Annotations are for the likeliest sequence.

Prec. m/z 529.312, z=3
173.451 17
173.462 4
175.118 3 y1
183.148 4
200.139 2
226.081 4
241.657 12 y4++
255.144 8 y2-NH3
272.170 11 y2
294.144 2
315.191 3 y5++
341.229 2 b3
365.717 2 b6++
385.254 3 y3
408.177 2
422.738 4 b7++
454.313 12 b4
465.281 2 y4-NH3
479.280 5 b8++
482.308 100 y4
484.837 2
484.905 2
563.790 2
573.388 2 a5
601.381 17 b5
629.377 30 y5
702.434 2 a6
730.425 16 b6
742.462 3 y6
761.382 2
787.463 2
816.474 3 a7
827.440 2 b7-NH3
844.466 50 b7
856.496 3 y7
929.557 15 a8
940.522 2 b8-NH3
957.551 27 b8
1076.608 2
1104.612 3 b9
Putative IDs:
- RLALFENLFPIPR (0.99)
Modifications: none; Chemical formula: C76H120N20O17; Calculated mass: 1584.9140 Da; Bonds covered: 10 of 12; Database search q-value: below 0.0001; Protein: Metallo-beta-lactamase domain protein (CLOSTASPAR_05243, C0D7J6); Residues: 52-64; Protein's organism: [Clostridium] asparagiforme; Precursor neutral mass: 1584.914 Da; Residues the ladder does not order: R1-A3

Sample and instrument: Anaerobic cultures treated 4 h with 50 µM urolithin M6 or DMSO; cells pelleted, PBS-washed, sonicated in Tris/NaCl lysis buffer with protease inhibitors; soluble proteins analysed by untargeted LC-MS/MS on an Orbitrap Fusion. Sample conditions: material: cell lysate; treatment: vehicle (DMSO); time: 4 h. Cleavage enzyme: trypsin. Data acquired on Orbitrap Fusion.